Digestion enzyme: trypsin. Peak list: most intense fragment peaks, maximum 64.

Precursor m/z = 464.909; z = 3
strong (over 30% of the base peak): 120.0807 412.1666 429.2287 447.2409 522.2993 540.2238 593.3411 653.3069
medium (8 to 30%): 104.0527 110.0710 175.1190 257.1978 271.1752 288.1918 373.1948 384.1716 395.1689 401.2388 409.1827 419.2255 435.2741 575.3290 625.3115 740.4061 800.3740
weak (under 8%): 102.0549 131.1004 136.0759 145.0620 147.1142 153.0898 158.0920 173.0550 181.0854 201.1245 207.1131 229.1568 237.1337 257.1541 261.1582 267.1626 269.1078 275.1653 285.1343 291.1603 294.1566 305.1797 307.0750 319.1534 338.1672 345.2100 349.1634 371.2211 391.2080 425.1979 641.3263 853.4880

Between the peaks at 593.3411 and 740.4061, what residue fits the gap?
The peaks are 147.0650 apart, matching phenylalanine (F) with residue mass 147.0684.

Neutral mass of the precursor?
In daltons, 1391.705, from (m/z − 1.00728) × 3.

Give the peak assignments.
175.1190: y1; 435.2741: y3; 522.2993: y4; 593.3411: y5; 740.4061: y6; 853.4880: y7; 173.0550: b2; 409.1827: b4; 540.2238: b5; 653.3069: b6; 800.3740: b7; 158.0920: y1-17; 271.1752: y2-17; 575.3290: y5-18; 145.0620: a2; 625.3115: a6; 237.1337: internal VH; 261.1582: internal IF; 269.1078: internal HM; 294.1566: internal GVH; 419.2255: internal IFAS; 425.1979: internal GVHM; 104.0527: imm(M); 110.0710: imm(H); 120.0807: imm(F)

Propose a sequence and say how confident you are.
N(+0.98)GVHMIFASFIR
Confidence: high, 98%

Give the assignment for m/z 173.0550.
m/z 173.0550 represents b2, namely the first 2 residues (NG), charge 1+.